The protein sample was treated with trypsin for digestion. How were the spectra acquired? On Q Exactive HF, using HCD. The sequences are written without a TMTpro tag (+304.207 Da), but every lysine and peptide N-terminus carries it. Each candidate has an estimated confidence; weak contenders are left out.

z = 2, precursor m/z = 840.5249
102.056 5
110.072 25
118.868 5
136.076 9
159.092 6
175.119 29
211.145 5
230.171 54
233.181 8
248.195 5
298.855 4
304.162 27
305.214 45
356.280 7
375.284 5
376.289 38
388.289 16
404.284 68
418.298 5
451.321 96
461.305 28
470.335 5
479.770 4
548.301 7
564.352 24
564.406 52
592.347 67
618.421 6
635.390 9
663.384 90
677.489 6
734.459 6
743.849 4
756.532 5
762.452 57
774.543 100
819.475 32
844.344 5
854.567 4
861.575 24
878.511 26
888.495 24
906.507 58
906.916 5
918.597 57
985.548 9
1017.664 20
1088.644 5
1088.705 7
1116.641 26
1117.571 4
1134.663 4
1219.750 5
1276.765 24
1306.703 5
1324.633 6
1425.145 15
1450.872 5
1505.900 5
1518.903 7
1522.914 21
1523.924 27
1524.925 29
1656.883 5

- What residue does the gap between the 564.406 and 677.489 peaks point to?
  The spacing of 113.083 matches leucine or isoleucine (L/I), whose residue mass is 113.084.

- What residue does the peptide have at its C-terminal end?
  K, that is, lysine.

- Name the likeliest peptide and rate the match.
  VGMAVGSPLLK
Reliability: 99%

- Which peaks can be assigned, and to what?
  y4: 774.543
y1: 451.321
b4: 663.384
b1: 404.284
b3: 592.347
b7: 906.507
b5: 762.452
y6: 918.597
y2: 564.406
intact tag: 305.214
a1: 376.289
b6: 819.475
b2: 461.305
a7: 878.511
b9: 1116.641
a3: 564.352
b7-H2O: 888.495
y5: 861.575
y10: 1276.765
y7: 1017.664
b8-H2O: 985.548
a4: 635.390
y8: 1088.705
y3: 677.489
a5: 734.459
y9: 1219.750
int PL: 211.145
a9: 1088.644
y4-H2O: 756.532

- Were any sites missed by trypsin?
  No site was missed.

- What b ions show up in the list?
  b1, b2, b3, b4, b5, b6, b7 and b9.